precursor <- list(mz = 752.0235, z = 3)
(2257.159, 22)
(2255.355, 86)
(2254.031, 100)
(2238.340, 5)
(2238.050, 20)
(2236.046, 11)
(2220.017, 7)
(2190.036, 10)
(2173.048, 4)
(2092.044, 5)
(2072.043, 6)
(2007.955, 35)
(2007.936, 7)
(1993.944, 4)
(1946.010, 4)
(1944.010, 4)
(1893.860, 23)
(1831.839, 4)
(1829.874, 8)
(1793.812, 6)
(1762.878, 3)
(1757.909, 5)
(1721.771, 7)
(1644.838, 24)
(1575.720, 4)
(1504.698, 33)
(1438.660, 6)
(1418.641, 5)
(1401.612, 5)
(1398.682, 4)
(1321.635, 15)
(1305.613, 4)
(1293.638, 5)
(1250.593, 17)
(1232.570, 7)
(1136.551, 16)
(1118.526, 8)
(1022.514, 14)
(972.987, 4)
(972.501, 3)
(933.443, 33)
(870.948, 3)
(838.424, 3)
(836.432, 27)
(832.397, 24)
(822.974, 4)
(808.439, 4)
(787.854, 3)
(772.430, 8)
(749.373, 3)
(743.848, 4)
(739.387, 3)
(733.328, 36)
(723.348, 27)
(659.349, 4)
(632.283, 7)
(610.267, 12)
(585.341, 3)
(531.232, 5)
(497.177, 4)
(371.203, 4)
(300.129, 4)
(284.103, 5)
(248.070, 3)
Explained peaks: 371.20 y3 | 531.23 y4 | 632.28 y5 | 733.33 y6 | 832.40 y7 | 933.44 y8 | 1118.53 y10 | 1232.57 y11 | 1418.64 y12 | 1644.84 y14 | 1757.91 y15 | 497.18 b4 | 610.27 b5 | 723.35 b6 | 836.43 b7 | 1022.51 b8 | 1136.55 b9 | 1250.59 b10 | 1321.64 b11 | 1401.61 y12-NH3 | 870.95 y15-NH3++ | 659.35 b6-CH4SO | 772.43 b7-CH4SO | 808.44 a7 | 1293.64 a11 | 300.13 NNA internal
Hits:
- PM(+15.99)HDLLLWNNATVTTC(+57.02)HSK | very likely
Formula: C97H152N28O30S2; Theoretical neutral mass: 2253.0671 Da; Error: -8.2 ppm; Explained intensity: 41%; Bonds covered: 13 of 18; Protein match: C-1-tetrahydrofolate synthase, cytoplasmic (Mthfd1, Q922D8); Residues: 180-198; Termini: one end was not made by the enzyme

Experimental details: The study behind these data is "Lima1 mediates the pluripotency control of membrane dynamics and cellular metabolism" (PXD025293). Origin (species): Mus musculus. The sample: treatment: proximity-dependent biotinylation of Lima1 interactors; extract: anti-biotin antibody enrichment of biotinylated peptides. Protease for the digest: trypsin. Run on timsTOF Pro. The software merged each recognised isotope cluster into one peak at charge 1.